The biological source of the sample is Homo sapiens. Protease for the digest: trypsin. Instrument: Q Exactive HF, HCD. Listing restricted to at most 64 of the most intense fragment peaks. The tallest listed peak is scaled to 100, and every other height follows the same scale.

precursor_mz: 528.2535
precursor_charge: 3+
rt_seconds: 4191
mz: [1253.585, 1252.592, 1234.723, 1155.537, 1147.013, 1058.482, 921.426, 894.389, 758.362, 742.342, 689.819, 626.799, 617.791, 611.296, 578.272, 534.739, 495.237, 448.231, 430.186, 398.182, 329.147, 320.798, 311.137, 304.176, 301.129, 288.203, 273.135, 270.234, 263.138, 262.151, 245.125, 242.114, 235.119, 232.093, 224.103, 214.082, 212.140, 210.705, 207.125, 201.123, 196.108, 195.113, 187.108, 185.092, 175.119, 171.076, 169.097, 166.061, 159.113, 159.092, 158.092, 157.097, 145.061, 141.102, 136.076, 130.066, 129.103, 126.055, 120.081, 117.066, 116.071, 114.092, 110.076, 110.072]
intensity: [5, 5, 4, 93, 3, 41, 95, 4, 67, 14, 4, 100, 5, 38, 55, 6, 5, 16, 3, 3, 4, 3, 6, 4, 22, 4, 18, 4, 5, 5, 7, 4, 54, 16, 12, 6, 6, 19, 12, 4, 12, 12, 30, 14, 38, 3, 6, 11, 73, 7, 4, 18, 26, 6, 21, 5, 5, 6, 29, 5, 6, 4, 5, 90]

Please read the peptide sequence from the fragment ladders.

The precursor m/z of 528.2535 at charge 3+ translates to a neutral mass of 1581.739 Da.

We read the y series from the C-terminus, starting from water plus a proton (19.018):
y1 175.119: +156.101 = R
y2 262.151: +87.032 = S
y3 448.231: +186.080 = W
y4 611.296: +163.065 = Y
y5 758.362: +147.066 = F
y6 921.426: +163.064 = Y
y7 1058.482: +137.056 = H
y8 1155.537: +97.055 = P
y9 1252.592: +97.055 = P
What is left from the last y ion to MH+: 330.15 = unidentified residues

The steps fix [330.15]PPHYFYWSR, where a mass stands for residues that they leave open.

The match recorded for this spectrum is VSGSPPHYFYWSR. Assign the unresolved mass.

330.15 Da is VSGS, whose residues add up to 330.154.
Whole peptide: calculated 1581.736 Da, measured 1581.739.

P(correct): 0.99
Ion assignments: imm(H) at 110.072, SG-CO internal at 117.066, imm(F) at 120.081, imm(Y) at 136.076, SG internal at 145.061, SP-CO internal at 157.097, y1-NH3 at 158.092, imm(W) at 159.092, a2 at 159.113, b2-H2O at 169.097, y1 at 175.119, SP internal at 185.092, b2 at 187.108, PP internal at 195.113, PH-CO internal at 207.125, SGS-H2O internal at 214.082, GSP-H2O internal at 224.103, SGS internal at 232.093, PH internal at 235.119, GSP internal at 242.114, y2-NH3 at 245.125, y2 at 262.151, HY-CO internal at 273.135, HY internal at 301.129, YF internal at 311.137, SGSP internal at 329.147, PHY internal at 398.182, y3 at 448.231, PPHY internal at 495.237, y8++ at 578.272, y4 at 611.296, y9-H2O++ at 617.791, y9++ at 626.799, y11-H2O++ at 689.819, y12++ at 742.342, y5 at 758.362, PHYFYW internal at 894.389, y6 at 921.426, y7 at 1058.482, y8 at 1155.537, y9 at 1252.592, y9 iso1 at 1253.585